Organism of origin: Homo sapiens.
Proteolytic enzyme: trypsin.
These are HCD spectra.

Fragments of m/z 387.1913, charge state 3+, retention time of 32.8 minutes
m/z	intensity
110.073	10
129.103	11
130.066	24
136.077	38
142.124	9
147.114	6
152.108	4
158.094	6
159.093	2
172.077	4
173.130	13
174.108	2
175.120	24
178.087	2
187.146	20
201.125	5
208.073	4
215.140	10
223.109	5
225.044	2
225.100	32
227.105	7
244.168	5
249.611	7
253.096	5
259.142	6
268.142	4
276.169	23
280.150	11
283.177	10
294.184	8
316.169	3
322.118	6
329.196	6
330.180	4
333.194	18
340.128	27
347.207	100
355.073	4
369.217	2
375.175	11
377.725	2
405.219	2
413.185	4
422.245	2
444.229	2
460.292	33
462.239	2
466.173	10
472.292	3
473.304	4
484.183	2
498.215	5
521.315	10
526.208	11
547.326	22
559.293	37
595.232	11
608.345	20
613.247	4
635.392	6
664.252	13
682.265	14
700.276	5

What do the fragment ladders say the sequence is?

Precursor m/z = 387.1913, charge = 3+, neutral mass = 1158.552 Da.

y series | from C-terminus | start H2O + H+ (19.018):
y1 175.120: +156.102 = R
y2 276.169: +101.049 = T
y3 347.207: +71.038 = A
y4 460.292: +113.085 = L/I
y5 547.326: +87.034 = S
Delta (MH+ - last y): 612.23 = an unresolved gap

b-ion series, N-terminus onward, starting at 1.007 (a proton):
b2 225.100: +224.093 = a mass that would fit H + S
b3 340.128: +115.028 = D
b4 526.208: +186.080 = W
b5 613.247: +87.039 = S
b6 700.276: +87.029 = S

From these steps alone: <gap 224.093>DWSSLATR. L stands for leucine or isoleucine, which have the same mass.

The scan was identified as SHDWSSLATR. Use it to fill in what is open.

Gap 224.093 -> SH (224.091)
The peptide's calculated mass is 1158.542 Da.

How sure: near certain
Fragment assignments: 110.07 -> immonium H, 158.09 -> y1-NH3, 159.09 -> immonium W, 173.13 -> internal SL-CO, 174.11 -> y3^2, 175.12 -> y1, 201.13 -> internal SL, 225.10 -> b2, 253.10 -> internal HD, 259.14 -> y2-NH3, 276.17 -> y2, 322.12 -> b3-H2O, 329.20 -> y3-H2O, 330.18 -> y3-NH3, 340.13 -> b3, 347.21 -> y3, 460.29 -> y4, 498.22 -> a4, 526.21 -> b4, 547.33 -> y5, 595.23 -> b5-H2O, 613.25 -> b5, 682.27 -> b6-H2O, 700.28 -> b6